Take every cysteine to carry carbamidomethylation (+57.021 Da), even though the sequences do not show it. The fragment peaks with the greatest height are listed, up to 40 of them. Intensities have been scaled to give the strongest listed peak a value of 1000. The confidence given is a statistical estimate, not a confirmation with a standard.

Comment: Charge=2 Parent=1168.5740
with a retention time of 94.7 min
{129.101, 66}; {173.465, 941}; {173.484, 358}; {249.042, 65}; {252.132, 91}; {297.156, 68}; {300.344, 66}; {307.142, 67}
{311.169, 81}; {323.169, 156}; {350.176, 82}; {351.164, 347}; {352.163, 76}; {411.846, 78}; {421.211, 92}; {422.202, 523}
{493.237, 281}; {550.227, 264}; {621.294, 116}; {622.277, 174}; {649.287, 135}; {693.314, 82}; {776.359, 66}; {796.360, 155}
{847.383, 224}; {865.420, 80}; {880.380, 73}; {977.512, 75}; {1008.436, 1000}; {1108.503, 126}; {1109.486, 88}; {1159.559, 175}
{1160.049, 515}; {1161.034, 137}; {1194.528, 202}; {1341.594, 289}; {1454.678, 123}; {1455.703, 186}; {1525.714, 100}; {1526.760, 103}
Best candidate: QPAAAAEATALFSVPDFVGDACK [fairly confident, 90%]
Mods: only the fixed ones | Molecular formula: C103H158N26O34S | Calculated monoisotopic mass: 2335.1154 Da | Backbone bonds with an ion: 10 of 22 | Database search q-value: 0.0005 | Measured neutral mass: 2335.133 Da
Fragment annotation:
129.10 → y1-H2O
297.16 → b3
307.14 → y2
311.17 → internal PAAA
350.18 → b4-H2O
351.16 → b4-NH3
421.21 → b5-H2O
422.20 → b5-NH3
493.24 → b6-NH3
550.23 → y5
621.29 → b7-H2O
622.28 → b7-NH3
649.29 → y6
693.31 → b8-NH3
796.36 → y7
977.51 → b11-H2O
1008.44 → y9
1159.56 → p-H2O++
1160.05 → p-NH3++
1194.53 → y11
1341.59 → y12
1454.68 → y13
1525.71 → y14

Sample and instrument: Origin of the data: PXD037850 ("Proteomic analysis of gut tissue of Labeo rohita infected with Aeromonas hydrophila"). The sample was taken from Labeo rohita. The sample: material: intestine tissue; treatment: vehicle (PBS injection); time: 48 hours post infection. Cleavage enzyme: trypsin. MS2 spectra: HCD, acquired on Orbitrap Fusion.